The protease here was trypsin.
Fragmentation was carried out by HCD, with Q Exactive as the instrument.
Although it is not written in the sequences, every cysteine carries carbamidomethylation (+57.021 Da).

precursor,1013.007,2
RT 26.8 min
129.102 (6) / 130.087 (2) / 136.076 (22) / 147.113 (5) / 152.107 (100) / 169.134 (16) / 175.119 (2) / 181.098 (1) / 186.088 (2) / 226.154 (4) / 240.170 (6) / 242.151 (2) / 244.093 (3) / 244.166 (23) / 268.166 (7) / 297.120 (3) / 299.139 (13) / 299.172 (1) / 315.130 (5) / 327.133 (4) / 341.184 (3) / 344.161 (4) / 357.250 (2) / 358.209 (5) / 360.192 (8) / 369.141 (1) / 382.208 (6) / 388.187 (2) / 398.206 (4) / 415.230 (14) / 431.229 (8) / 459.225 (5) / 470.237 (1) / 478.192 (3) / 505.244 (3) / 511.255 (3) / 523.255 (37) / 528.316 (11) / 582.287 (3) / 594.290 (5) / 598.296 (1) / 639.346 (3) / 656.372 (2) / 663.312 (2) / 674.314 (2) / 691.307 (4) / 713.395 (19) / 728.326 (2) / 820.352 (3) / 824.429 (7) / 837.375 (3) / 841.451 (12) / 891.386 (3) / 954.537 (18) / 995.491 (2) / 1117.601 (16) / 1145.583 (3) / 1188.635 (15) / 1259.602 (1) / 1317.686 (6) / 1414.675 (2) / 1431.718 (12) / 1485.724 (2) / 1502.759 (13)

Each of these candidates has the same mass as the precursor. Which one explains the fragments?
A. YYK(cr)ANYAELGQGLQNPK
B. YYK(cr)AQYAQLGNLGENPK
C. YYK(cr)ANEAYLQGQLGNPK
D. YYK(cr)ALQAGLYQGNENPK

YYK(cr)ANEAYLQGQLGNPK, labeled C.

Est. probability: 0.90
What each peak is:
129.102  y1-18
130.087  y1-17
136.076  imm Y
147.113  y1
186.088  int. AN
226.154  y2-18
240.170  int. K(cr)A-28
242.151  int. LQ
244.093  int. NE
244.166  y2
268.166  int. K(cr)A
297.120  int. ANE-18
299.139  a2
299.172  int. LQG
315.130  int. ANE
327.133  b2
341.184  y3-17
358.209  y3
360.192  int. YK(cr)
382.208  int. K(cr)AN
398.206  y4-17
415.230  y4
431.229  int. YK(cr)A
478.192  int. NEAY
505.244  b3-18
511.255  int. K(cr)ANE
523.255  b3
528.316  y5
594.290  b4
639.346  y6-17
656.372  y6
691.307  b5-17
713.395  y7
820.352  b6-17
824.429  y8-17
837.375  b6
841.451  y8
891.386  b7-17
954.537  y9
1117.601  y10
1188.635  y11
1317.686  y12
1431.718  y13
1485.724  y14-17
1502.759  y14